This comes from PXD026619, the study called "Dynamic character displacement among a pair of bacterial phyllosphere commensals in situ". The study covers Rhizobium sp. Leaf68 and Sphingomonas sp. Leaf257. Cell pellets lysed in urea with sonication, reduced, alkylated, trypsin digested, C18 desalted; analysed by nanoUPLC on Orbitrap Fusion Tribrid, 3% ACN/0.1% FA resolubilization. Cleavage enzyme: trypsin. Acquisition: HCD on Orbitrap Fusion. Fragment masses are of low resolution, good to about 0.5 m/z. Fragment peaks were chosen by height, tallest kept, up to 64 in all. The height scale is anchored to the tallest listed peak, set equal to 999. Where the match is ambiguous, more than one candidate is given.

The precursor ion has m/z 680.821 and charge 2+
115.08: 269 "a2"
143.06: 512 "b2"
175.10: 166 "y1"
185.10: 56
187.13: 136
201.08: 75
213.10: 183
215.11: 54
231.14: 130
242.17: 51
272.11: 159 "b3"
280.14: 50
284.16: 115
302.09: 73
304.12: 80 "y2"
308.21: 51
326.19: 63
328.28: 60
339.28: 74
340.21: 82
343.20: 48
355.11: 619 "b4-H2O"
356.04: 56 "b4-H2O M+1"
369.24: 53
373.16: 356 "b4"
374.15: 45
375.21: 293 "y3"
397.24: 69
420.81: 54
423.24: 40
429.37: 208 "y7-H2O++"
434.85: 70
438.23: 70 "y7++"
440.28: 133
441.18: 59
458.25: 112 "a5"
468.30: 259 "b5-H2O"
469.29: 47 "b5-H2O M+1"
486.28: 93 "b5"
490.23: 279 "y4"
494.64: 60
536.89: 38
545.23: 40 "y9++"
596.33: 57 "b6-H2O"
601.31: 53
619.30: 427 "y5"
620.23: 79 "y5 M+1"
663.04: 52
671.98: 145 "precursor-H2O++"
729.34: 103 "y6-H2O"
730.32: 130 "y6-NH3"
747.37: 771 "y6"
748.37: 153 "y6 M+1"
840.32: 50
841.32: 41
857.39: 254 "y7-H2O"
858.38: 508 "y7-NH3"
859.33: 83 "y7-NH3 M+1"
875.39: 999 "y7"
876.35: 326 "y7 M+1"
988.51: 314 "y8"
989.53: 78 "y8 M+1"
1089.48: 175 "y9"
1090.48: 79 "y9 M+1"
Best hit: AAETIQQEDAER
Match confidence: almost certain, 99%
Modified residues: none; Elemental formula: C54H89N17O24; Monoisotopic mass: 1359.6266 Da; Explained intensity: 80%; Cleavages seen: 10 of 11; Protein match: Signal recognition particle protein (ffh, A0ABU5LNY2); Observed mass: 1359.627 Da; Residues whose order the peaks leave open: none